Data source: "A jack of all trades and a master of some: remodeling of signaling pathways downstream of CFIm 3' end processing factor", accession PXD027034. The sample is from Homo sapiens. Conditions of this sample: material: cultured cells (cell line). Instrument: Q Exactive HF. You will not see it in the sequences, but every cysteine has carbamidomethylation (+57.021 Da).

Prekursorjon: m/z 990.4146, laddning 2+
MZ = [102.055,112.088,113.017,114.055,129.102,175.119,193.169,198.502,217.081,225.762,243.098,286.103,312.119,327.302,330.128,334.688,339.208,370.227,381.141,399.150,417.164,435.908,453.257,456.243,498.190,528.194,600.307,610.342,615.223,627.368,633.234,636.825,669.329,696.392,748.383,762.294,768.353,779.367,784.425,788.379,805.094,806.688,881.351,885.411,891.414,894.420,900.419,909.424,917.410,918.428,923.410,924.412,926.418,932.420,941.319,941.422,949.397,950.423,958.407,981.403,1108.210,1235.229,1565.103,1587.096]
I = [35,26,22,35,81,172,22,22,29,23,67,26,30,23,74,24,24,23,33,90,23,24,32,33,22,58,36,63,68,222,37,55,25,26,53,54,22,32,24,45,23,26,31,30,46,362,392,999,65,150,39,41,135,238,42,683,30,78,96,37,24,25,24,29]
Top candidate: (+42.01)-AESSESFTM(+15.99)ASS(+79.97)PAQRR, 95%
Molecular formula: C76H123N24O34PS; Calculated monoisotopic mass: 1978.8092 Da; Mass error: +2.8 ppm; Observed mass: 1978.815 Da; Order not shown by the fragments: E5-S6, F7-T8, M9-S12, P13-R16
Fragment annotation:
| m/z | ion |
|---|---|
| 175.119 | y1 |
| 627.368 | y5 |
| 114.055 | b1 |
| 243.098 | b2 |
| 330.128 | b3 |
| 417.164 | b4 |
| 633.234 | b6 |
| 881.351 | b8 |
| 610.342 | y5-NH3 |
| 696.392 | y6-H3PO4 |
| 312.119 | b3-H2O |
| 399.150 | b4-H2O |
| 528.194 | b5-H2O |
| 615.223 | b6-H2O |
| 762.294 | b7-H2O |
| 941.422 | p-H3PO4++ |
| 958.407 | p-CH4SO++ |
| 981.403 | p-H2O++ |
| 453.257 | internal PAQR |
| 102.055 | immonium E |
| 112.088 | immonium R-NH3 |